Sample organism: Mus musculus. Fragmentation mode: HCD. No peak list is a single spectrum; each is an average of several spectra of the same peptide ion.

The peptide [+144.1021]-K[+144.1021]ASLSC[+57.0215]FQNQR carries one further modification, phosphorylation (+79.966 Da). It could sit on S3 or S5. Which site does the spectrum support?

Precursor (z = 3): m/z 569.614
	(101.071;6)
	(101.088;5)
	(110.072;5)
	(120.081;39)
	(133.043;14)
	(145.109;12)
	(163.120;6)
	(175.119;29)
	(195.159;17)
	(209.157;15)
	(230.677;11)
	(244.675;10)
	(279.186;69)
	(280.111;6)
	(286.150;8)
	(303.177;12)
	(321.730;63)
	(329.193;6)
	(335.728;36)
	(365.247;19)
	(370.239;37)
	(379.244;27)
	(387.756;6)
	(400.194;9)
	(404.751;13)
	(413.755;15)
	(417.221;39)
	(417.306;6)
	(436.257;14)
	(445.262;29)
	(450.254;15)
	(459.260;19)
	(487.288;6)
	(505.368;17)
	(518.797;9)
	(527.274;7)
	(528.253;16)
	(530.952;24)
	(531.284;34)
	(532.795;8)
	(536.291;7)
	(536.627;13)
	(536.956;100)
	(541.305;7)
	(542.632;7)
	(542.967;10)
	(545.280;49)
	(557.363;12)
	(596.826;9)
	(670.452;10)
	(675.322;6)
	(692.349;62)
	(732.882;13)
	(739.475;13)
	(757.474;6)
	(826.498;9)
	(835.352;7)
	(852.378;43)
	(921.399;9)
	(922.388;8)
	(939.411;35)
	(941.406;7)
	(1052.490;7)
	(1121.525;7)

The modification must be on S3, not on S5, to fit y7 at 939.411 and y8 at 1052.490. The modification is assigned to S3: [+144.1021]-K[+144.1021]AS[+79.9663]LSC[+57.0215]FQNQR.

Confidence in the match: 99%
Assignments: 536.956 (p-H3PO4+++), 279.186 (b3-H3PO4++), 692.349 (y5), 545.280 (y4), 852.378 (y6), 120.081 (Imm-F), 417.221 (y3), 335.728 (b4-H3PO4++), 939.411 (y7), 175.119 (y1), 379.244 (b5-H3PO4++), 459.260 (b6-H3PO4++), 528.253 (y4-NH3), 209.157 (b1++), 133.043 (Imm-C(cam)), 145.109 (intact tag), 303.177 (y2), 557.363 (b3-H3PO4), 244.675 (b2++), 670.452 (b4-H3PO4), 400.194 (y3-NH3), 596.826 (b8-H3PO4++), 921.399 (y7-H2O), 532.795 (b7-H3PO4++), 922.388 (y7-NH3), 286.150 (y2-NH3), 527.274 (y4-H2O), 1052.490 (y8), 835.352 (y6-NH3), 1121.525 (y9-H3PO4), 675.322 (y5-NH3), 101.071 (Imm-Q), 417.306 (b1)